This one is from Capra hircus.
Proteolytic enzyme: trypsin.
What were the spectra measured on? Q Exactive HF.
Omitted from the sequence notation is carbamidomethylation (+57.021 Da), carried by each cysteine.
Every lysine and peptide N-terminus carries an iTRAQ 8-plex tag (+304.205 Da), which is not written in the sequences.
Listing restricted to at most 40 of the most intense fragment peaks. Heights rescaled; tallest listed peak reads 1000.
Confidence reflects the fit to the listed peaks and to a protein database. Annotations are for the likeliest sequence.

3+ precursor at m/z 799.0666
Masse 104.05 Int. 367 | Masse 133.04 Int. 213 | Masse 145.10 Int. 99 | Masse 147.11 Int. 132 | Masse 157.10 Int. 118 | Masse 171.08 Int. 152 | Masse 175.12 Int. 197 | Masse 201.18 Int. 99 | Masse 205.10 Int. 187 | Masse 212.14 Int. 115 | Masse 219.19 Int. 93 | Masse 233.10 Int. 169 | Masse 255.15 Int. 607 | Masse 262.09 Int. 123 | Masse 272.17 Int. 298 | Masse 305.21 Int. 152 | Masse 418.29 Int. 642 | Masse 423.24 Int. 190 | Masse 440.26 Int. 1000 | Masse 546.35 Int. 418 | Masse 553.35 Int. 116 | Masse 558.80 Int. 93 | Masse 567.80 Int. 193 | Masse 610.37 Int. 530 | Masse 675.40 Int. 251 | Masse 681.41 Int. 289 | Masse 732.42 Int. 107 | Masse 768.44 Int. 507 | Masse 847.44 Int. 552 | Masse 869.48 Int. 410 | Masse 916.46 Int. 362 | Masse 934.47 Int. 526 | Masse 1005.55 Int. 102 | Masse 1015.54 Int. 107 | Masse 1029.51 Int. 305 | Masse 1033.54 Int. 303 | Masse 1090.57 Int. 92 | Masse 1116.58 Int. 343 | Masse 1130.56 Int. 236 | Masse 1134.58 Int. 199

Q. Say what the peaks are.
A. 175.12 y1 | 272.17 y2 | 440.26 y4 | 553.35 y5 | 610.37 y6 | 681.41 y7 | 768.44 y8 | 869.48 y9 | 1029.51 y10 | 1130.56 y11 | 418.29 b1 | 546.35 b2 | 675.40 b3 | 732.42 b4 | 847.44 b5 | 934.47 b6 | 1033.54 b7 | 1134.58 b8 | 255.15 y2-NH3 | 423.24 y4-NH3 | 916.46 b6-H2O | 1015.54 b7-H2O | 1116.58 b8-H2O | 1005.55 a7 | 205.10 TM-CO internal | 233.10 TM internal | 262.09 TC internal | 104.05 imm M | 133.04 imm C(cam)

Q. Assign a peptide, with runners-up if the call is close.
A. LQEGDSVTMTCTSAGLPAPR (confidence 99%)

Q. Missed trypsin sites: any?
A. Missed cleavages: none.

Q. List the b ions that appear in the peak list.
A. b1, b2, b3, b4, b5, b6, b7 and b8.

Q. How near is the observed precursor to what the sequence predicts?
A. Referenced to the computed m/z of 799.0681, the error is -1.9 ppm.